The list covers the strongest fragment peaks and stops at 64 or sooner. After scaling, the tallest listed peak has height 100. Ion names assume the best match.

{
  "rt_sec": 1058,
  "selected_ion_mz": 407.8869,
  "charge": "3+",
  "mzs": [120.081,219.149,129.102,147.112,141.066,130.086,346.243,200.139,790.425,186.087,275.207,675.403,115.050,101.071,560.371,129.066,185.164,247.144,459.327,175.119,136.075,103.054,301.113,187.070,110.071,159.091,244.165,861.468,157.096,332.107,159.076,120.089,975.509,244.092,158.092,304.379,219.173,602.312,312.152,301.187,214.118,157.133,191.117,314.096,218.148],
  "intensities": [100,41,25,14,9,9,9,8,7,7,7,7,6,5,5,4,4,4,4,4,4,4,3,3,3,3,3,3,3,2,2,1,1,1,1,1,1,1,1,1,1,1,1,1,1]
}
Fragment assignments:
- y1 +K, 147.112
- y2 +K, 275.207
- y3 +A, 346.243
- y4 +I, 459.327
- y5 +T, 560.371
- y6 +D, 675.403
- y7 +D, 790.425
- y8 +A, 861.468
- y10 +GG, 975.509
- b2 +FV, 247.144
- y1-H2O, 129.102
- y1-NH3, 130.086
- a2, 219.149
- internal GA-CO, 101.071
- internal GG, 115.050
- internal GA, 129.066
- internal VG, 157.096
- internal AD-CO, 159.076
- internal GGA, 186.087
- internal AD, 187.070
- internal AK, 200.139
- internal VGG, 214.118
- internal GAD, 244.092
- internal GGAD, 301.113
- internal DDT-H2O, 314.096
- internal DDT, 332.107
- immonium F, 120.081
Match: FVGGADDTIAKK (very strong, 99%)
Share of listed intensity explained: 86% | Bond coverage: 9 of 11 | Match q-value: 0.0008 | Source protein: Glutaredoxin domain-containing protein (PCOR1329_LOCUS28774, A0ABN9SDS7) | Neutral mass: 1220.639 Da | Residues whose order the peaks leave open: F1-V2

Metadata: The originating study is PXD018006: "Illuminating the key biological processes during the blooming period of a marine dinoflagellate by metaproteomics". Biological source: Prorocentrum donghaiense. Recorded for this sample: material: cells (field phytoplankton); setting: coastal sea, dinoflagellate bloom area; extract: tryptic peptides, high-pH reversed-phase fraction. The digestion used trypsin. The fragmentation method was HCD, and the measurements were made on Q Exactive HF.